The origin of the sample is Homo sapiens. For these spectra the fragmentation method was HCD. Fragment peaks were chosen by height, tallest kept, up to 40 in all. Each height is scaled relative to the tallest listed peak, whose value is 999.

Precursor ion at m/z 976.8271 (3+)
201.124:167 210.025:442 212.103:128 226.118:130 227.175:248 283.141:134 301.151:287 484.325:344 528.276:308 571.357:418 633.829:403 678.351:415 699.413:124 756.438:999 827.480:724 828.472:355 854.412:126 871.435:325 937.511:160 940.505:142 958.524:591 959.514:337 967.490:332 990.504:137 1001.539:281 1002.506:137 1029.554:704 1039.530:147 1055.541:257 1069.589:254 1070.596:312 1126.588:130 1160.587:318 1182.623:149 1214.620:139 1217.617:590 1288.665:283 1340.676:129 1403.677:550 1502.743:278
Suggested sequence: NSVQSGNLALAASAAAVDAGMAMAGQSPVLR
Assignment confidence: 99%
Mods: none | Molecular formula: C121H206N38O42S2 | Backbone bonds with an ion: 16 of 30 | Protein match: Polypyrimidine tract-binding protein 1 (PTBP1, P26599) | Species: Homo sapiens | Neutral mass: 2927.459 Da
Peak annotations:
201.124 167 unassigned
210.025 442 unassigned
212.103 128 unassigned
226.118 130 unassigned
227.175 248 unassigned
283.141 134 b3-H2O
301.151 287 b3
484.325 344 y4
528.276 308 unassigned
571.357 418 y5
633.829 403 unassigned
678.351 415 unassigned
699.413 124 y6
756.438 999 y7
827.480 724 y8
828.472 355 unassigned
854.412 126 b9-NH3
871.435 325 b9
937.511 160 unassigned
940.505 142 y9-H2O
958.524 591 y9
959.514 337 unassigned
967.490 332 b10-NH3
990.504 137 unassigned
1001.539 281 unassigned
1002.506 137 unassigned
1029.554 704 y10
1039.530 147 unassigned
1055.541 257 b11
1069.589 254 unassigned
1070.596 312 unassigned
1126.588 130 b12
1160.587 318 y11
1182.623 149 unassigned
1214.620 139 unassigned
1217.617 590 y12
1288.665 283 y13
1340.676 129 unassigned
1403.677 550 y14
1502.743 278 y15